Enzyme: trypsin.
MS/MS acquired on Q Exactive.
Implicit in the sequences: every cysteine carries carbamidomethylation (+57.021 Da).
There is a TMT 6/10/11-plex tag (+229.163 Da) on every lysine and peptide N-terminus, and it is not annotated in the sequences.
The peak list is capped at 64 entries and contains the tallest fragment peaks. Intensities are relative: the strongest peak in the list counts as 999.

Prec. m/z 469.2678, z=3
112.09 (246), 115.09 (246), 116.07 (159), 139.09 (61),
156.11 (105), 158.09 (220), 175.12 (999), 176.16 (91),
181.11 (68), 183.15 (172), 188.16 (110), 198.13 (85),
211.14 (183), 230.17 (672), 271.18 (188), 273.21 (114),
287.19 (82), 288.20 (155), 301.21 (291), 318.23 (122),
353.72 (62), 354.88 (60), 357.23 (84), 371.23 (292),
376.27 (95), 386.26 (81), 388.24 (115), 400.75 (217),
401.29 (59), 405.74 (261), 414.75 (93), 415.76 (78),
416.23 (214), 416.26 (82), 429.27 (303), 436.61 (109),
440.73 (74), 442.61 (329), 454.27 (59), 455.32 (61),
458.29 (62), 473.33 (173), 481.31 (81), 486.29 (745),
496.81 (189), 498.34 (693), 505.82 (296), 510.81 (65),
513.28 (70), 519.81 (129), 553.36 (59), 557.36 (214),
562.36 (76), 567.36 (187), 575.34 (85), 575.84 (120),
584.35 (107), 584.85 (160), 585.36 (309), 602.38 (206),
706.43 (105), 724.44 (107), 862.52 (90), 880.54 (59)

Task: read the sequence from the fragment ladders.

In neutral form, the 3+ precursor at m/z 469.2678 has a mass of 1404.782 Da.

Series: y; read from: C-terminus; start: water plus a proton (19.018):
y1 175.12: +156.10 = R
y2 288.20: +113.08 = L/I
y3 401.29: +113.09 = L/I
y4 498.34: +97.05 = P
End of the y ladder to MH+: 907.45 = a stretch that the mass alone does not identify

b series, reading in from the N-terminus, initial value a proton (1.007):
b1 301.21: +300.20 = A with the terminal +229.16
b2 429.27: +128.06 = Q
b3 486.29: +57.02 = G
b4 585.36: +99.07 = V

From b 585.36, y 498.34 and the neutral mass: 323.10 = perhaps C(+57.02) + Y (order unknown)

Result: AQGV[323.10]PLLR, incomplete where a mass is shown. L = Leu or Ile.

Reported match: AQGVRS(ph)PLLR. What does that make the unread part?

The gap of 323.10 is RS(ph), calculated 323.099.
Its calculated mass is 1404.781 Da, and the precursor gives 1404.782.

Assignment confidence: 99%
Peak assignments:
112.09 immonium R-NH3
158.09 y1-NH3
175.12 y1
183.15 int PL-CO
211.14 int PL
230.17 intact tag
271.18 y2-NH3
273.21 a1
288.20 y2
301.21 b1
371.23 b5^2+
401.29 y3
405.74 b6-H3PO4^2+
429.27 b2
436.61 parent-H3PO4^3+
454.27 b7-H3PO4^2+
458.29 a3
481.31 y4-NH3
486.29 b3
498.34 y4
510.81 b8-H3PO4^2+
557.36 a4
567.36 y5-H3PO4
585.36 b4